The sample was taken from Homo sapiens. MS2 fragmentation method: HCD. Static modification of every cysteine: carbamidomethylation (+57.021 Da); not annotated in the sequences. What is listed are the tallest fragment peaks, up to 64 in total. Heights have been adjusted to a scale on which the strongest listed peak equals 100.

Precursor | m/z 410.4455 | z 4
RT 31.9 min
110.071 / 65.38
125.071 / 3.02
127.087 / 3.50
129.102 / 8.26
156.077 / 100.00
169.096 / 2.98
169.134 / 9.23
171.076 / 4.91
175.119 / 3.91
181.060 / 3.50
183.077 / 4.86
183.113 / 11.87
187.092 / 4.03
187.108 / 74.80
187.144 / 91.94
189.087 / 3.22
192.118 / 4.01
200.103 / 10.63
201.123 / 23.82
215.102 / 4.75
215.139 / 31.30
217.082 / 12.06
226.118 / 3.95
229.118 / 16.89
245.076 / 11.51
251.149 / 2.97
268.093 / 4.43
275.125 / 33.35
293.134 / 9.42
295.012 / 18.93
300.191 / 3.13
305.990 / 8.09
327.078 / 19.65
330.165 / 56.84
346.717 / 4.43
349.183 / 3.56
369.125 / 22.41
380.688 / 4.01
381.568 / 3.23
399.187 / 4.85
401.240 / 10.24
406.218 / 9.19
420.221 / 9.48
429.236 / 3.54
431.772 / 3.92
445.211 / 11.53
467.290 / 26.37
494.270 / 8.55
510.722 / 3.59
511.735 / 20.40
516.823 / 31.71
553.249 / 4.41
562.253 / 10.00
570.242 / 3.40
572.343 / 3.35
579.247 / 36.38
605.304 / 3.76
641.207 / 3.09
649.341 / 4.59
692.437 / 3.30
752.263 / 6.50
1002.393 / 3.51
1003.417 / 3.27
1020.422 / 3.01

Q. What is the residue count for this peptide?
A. It has 14 residues.

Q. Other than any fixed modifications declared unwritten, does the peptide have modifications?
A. No modifications to list.

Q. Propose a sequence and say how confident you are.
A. TLDVSTDEEDKIHH [0.99]

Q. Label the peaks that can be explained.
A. y1 +H = 156.077, y2 +H = 293.134, y3 +I = 406.218, y5 +DK = 649.341, y8 2+ +DEE = 511.735, y9 2+ +T = 562.253, b2 +TL = 215.139, b3 +D = 330.165, b4 +V = 429.236, y2-H2O = 275.125, y6-H2O 2+ = 380.688, y7-H2O 2+ = 445.211, y9-H2O 2+ = 553.249, a2 = 187.144, a4 = 401.240, int. VS-H2O = 169.096, int. ST-H2O = 171.076, int. VS = 187.108, int. ST = 189.087, int. LD-CO = 201.123, int. DV = 215.102, int. TD = 217.082, int. LD = 229.118, int. DE = 245.076, int. IH = 251.149, int. DKIH = 494.270, Imm-H = 110.071

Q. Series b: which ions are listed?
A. b2, b3 and b4.

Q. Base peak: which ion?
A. Ion: y1. m/z: 156.077. Corresponds to the last residue (H), charge 1+.

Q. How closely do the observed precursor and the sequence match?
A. The theoretical m/z is 410.4456, which gives an error of -0.2 ppm.

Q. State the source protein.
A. Intron Large complex component GCFC2 (GCFC2, P16383), residues 92 to 105.